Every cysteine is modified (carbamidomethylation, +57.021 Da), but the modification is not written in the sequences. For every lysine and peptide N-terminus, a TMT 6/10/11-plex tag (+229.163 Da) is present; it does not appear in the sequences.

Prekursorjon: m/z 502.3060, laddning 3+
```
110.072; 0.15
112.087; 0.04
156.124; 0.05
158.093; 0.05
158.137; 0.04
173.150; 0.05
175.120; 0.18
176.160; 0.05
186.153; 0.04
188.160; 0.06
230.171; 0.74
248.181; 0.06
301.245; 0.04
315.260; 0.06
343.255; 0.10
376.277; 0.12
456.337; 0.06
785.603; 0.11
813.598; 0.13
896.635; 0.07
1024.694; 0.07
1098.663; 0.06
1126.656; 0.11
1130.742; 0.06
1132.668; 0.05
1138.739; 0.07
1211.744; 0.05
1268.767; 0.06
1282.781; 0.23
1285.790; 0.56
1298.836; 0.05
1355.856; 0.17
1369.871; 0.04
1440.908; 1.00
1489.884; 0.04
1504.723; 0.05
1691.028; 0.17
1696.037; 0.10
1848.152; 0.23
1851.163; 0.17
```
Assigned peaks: 112.087: immonium R-NH3 | 158.093: y1-NH3 | 175.120: y1 | 230.171: intact tag | 315.260: a1 | 343.255: b1 | 456.337: b2 | 785.603: a3 | 813.598: b3 | 896.635: b4-CH4SO | 1024.694: b5-CH4SO | 1098.663: y7-CH4SO | 1138.739: b6-CH4SO
Interpretation: LLKM[Oxidation]QNQR, very likely, 90%
Mods: oxidation on M4 | Chemical formula: C59[13C]8H119N17[15N]2O17S | Calculated monoisotopic mass: 1503.8961 Da | Bond coverage: 4 of 7 | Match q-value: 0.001 | Protein's organism: Homo sapiens | Observed mass: 1503.896 Da | Order not shown by the fragments: M4-Q7

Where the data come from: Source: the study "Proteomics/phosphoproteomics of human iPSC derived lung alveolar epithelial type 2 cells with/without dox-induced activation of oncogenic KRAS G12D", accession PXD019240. The sample derives from Homo sapiens. Protein cleavage by trypsin. Instrument | Q Exactive HF-X. Peaks come from MaxQuant's processed lists, in which most multiply charged fragments are given as 1+.